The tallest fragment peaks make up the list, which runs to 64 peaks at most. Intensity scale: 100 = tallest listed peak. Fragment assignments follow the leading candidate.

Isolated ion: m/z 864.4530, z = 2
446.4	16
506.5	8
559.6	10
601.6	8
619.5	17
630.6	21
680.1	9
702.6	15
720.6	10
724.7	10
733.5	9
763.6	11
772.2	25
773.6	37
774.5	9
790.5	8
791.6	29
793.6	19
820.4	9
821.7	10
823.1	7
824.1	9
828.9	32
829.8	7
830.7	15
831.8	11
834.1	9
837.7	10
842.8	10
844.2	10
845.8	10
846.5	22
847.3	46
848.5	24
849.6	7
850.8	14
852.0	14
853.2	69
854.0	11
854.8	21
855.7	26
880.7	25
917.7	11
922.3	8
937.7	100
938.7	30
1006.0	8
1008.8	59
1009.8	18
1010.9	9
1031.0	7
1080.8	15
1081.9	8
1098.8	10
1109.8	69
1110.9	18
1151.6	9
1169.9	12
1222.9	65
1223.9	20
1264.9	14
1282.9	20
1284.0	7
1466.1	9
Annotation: 446.4 = y4, 559.6 = y5, 630.6 = y6, 793.6 = y7, 880.7 = y8, 937.7 = y9, 1008.8 = y10, 1109.8 = y11, 1222.9 = y12, 1466.1 = y15, 733.5 = y15 2+, 506.5 = b5, 619.5 = b6, 720.6 = b7, 791.6 = b8, 1098.8 = b11, 1282.9 = b13, 601.6 = b6-H2O, 702.6 = b7-H2O, 773.6 = b8-H2O, 830.7 = b9-H2O, 917.7 = b10-H2O, 1080.8 = b11-H2O, 1264.9 = b13-H2O, 763.6 = a8, 855.7 = precursor-H2O 2+, 774.5 = b8-H2O 13C, 938.7 = y9 13C, 1009.8 = y10 13C, 1081.9 = b11-H2O 13C, 1110.9 = y11 13C, 1223.9 = y12 13C, 1284.0 = b13 13C
Best match: VYSGVLTAGSYALNANK
Confidence: 99%
Chemical formula: C77H122N20O25
Monoisotopic mass: 1726.8890 Da
Explained intensity: 62%
Cleavages seen: 10 of 16
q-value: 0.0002
Neutral mass: 1726.891 Da
Residues whose order the peaks leave open: V1-Y2, S3-V5, N14-K17

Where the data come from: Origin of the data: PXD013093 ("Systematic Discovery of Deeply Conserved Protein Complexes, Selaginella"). Derived from Selaginella moellendorffii. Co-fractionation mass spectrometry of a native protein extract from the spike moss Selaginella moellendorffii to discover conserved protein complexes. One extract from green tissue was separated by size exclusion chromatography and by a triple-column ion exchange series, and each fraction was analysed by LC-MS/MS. Proteolytic enzyme: trypsin. For these measurements the instrument was Orbitrap Fusion Lumos. Fragment masses are of low resolution, good to about 0.5 m/z.